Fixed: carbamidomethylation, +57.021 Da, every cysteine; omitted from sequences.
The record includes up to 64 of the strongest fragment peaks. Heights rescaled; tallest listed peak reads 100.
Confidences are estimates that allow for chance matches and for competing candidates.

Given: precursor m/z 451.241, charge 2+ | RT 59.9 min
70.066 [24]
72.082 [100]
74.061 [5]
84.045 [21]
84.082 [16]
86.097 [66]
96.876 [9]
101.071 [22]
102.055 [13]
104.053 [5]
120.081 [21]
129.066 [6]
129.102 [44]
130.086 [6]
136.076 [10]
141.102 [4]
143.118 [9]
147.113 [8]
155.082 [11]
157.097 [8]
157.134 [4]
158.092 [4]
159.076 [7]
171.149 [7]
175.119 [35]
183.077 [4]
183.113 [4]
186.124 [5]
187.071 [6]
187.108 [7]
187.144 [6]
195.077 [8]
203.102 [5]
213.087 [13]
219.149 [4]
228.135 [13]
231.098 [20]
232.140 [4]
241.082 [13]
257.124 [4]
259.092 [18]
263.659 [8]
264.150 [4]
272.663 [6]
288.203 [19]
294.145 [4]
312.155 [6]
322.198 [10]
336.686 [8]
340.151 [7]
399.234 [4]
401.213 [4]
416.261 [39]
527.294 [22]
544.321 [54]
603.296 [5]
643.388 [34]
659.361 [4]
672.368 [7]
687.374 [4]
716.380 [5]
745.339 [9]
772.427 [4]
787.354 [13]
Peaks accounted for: 72.082 (imm(V)) | 84.045 (imm(E-H2O)) | 86.097 (imm(L/I)) | 101.071 (imm(Q)) | 102.055 (a1) | 158.092 (y1-NH3) | 175.119 (y1) | 228.135 (int(VQ)) | 231.098 (a2) | 241.082 (b2-H2O) | 257.124 (int(QQ)) | 259.092 (b2) | 264.150 (y4-NH3 2+) | 272.663 (y4 2+) | 288.203 (y2) | 322.198 (y5 2+) | 340.151 (b3-H2O) | 399.234 (y3-NH3) | 416.261 (y3) | 527.294 (y4-NH3) | 544.321 (y4) | 643.388 (y5) | 772.427 (y6)
Peptide: EEVQQLR
Estimated confidence: 0.99
Other contenders: none close
Formula: C37H64N12O14; Explained intensity: 60%; Backbone bonds with an ion: 6 of 6; Termini: one end was not made by the enzyme; Residues the ladder does not order: none

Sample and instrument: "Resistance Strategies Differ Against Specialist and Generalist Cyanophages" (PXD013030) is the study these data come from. The sample: organism: Synechococcus; treatment: cyanophage infection. Protein cleavage by trypsin. Peptides were fragmented with HCD and the spectra were recorded on Q Exactive.